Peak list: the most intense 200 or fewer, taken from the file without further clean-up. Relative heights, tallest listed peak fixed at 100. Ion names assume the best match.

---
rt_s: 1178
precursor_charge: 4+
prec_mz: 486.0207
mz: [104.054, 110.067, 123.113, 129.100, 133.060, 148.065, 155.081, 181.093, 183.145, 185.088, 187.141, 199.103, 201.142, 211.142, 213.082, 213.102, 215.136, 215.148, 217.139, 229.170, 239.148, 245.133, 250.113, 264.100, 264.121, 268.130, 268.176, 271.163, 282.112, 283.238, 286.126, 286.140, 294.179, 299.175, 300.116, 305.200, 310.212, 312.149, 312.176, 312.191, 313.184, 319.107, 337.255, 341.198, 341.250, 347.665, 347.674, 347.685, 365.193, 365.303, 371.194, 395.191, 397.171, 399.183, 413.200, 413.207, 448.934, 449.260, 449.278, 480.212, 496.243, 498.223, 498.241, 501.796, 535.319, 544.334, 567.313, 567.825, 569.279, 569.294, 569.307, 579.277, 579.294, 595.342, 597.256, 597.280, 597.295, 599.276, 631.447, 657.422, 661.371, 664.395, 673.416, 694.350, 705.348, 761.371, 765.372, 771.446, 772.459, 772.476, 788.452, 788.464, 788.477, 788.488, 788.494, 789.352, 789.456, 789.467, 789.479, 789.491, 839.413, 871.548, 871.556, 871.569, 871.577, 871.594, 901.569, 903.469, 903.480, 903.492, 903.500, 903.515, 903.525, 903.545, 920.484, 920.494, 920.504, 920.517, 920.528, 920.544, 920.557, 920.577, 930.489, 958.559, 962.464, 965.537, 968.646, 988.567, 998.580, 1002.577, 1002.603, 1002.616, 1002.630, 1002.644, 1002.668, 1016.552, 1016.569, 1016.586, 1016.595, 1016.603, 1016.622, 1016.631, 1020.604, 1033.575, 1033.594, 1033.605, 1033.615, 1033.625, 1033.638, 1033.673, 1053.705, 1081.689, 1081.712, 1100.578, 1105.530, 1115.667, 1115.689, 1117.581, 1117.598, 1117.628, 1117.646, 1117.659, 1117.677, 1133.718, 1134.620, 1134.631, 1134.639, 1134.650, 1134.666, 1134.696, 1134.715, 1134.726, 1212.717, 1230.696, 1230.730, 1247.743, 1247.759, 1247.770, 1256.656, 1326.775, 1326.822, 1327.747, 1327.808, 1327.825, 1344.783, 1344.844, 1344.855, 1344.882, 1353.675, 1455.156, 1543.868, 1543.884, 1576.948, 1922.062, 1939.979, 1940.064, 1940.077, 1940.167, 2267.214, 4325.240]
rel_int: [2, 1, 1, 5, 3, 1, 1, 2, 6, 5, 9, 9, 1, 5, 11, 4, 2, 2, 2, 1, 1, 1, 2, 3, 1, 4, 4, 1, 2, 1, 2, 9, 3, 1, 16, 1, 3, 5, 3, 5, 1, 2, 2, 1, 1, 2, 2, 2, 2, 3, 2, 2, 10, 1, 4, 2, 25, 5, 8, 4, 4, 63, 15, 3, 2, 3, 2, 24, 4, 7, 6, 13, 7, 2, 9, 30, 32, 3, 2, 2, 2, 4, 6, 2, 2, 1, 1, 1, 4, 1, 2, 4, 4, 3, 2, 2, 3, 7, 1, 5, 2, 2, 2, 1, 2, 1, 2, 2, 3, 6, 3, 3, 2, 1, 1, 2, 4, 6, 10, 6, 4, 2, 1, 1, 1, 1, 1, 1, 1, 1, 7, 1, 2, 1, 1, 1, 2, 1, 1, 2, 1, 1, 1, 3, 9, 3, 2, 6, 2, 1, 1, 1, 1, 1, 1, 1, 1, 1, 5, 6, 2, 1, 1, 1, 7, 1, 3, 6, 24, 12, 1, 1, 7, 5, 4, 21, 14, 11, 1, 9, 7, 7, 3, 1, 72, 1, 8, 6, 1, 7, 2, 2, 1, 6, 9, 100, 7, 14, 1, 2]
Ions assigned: 133.060 (y1 +N) | 264.100 (y2 +M) | 661.371 (y5 +RKL) | 789.467 (y6 +K) | 920.517 (y7 +M) | 1033.605 (y8 +I) | 1134.650 (y9 +T) | 567.825 (y9²⁺) | 1247.743 (y10 +L) | 1344.783 (y11 +P) | 448.934 (y11³⁺) | 199.103 (b2 +TP) | 286.140 (b3 +S) | 498.223 (b5 +PD) | 597.295 (b6 +V) | 694.350 (b7 +P) | 772.459 (y6-NH3) | 903.492 (y7-NH3) | 1016.569 (y8-NH3) | 1117.628 (y9-NH3) | 1230.696 (y10-NH3) | 1326.775 (y11-H2O) | 1327.747 (y11-NH3) | 664.395 (y11-NH3²⁺) | 771.446 (y13-NH3²⁺) | 181.093 (b2-H2O) | 268.130 (b3-H2O) | 365.193 (b4-H2O) | 480.212 (b5-H2O) | 579.277 (b6-H2O) | 1134.620 (b11-H2O) | 569.294 (a6) | 282.112 (internal-SPD-H2O) | 294.179 (internal-PLT-H2O) | 300.116 (internal-SPD) | 310.212 (internal-VPL) | 312.191 (internal-PLT) | 397.171 (internal-PSPD) | 399.183 (internal-SPDV) | 496.243 (internal-PSPDV) | 544.334 (internal-MKRK) | 104.054 (imm(M))
Ranking:
  TPSPDVPLTIMKRKLMN, 99%
PTMs: none | Elemental formula: C85H149N23O24S2 | Measured neutral mass: 1940.054 Da | Order not fixed by the main ion series: T1-P2, P4-D5, R13-L15

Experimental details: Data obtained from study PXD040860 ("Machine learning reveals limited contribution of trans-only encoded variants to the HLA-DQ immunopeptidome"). The sample was taken from Homo sapiens. Sample conditions: run type: fraction series; strain: IHW09060; material: HLA-homozygous B lymphoblastoid cells; medium: RPMI with 15% fetal bovine serum and sodium pyruvate; extract: HLA-DQ-bound peptides (SPVL3 antibody affinity eluate); fraction: RP-HPLC fraction 22. Which protease was used? None; the peptides were measured undigested. Acquisition was done on TripleTOF 5600.